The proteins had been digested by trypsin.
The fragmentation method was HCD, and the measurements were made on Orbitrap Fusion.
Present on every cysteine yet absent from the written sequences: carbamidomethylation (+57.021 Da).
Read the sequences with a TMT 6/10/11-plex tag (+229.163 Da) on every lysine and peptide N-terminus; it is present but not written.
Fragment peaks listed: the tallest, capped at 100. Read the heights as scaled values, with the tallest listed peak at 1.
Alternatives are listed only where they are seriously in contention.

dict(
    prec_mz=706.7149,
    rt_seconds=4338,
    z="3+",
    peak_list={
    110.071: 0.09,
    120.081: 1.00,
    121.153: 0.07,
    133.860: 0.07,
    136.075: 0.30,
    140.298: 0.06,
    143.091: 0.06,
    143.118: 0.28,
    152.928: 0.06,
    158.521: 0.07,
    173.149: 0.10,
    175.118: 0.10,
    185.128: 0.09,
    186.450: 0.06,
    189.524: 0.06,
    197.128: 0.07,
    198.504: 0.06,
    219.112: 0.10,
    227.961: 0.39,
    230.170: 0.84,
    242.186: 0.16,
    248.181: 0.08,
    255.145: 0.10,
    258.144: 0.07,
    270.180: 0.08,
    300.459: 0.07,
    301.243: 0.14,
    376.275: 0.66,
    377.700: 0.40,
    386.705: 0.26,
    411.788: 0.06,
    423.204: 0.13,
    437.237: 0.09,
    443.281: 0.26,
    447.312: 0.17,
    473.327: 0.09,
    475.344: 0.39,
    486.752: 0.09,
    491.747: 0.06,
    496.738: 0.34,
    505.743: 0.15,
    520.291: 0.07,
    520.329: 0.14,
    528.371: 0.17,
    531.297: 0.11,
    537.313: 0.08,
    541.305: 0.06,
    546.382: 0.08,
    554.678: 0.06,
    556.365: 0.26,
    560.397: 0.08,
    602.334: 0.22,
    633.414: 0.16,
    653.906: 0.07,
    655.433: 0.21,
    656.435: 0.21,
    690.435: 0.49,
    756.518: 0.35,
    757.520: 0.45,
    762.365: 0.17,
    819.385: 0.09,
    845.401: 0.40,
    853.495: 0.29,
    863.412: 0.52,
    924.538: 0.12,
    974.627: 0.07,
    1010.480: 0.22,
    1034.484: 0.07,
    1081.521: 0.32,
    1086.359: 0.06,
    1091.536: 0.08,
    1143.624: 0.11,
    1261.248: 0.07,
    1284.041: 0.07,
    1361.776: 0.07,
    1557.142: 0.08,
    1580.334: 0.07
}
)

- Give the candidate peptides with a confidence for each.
  EATACTFALAYGSAVK [very strong, 99%]

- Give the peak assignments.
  {"immonium F": 120.08, "immonium Y": 136.08, "cleaved tag": 230.17, "internal SAV": 258.14, "y1": 376.28, "y2": 475.34, "y3-H2O": 528.37, "b3": 531.30, "y3": 546.38, "b4": 602.33, "y4": 633.41, "y5": 690.44, "b5": 762.37, "b6-H2O": 845.40, "y6": 853.50, "b6": 863.41, "y7": 924.54, "b7": 1010.48, "b8": 1081.52}

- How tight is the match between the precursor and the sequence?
  The calculated m/z equals 706.7150; accordingly, the error equals -0.2 ppm.

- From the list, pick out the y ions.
  y1, y2, y3, y4, y5, y6 and y7.

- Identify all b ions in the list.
  b3, b4, b5, b6, b7 and b8.

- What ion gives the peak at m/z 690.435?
  m/z 690.435, ion y5, the last 5 residues (GSAVK), charge 1+.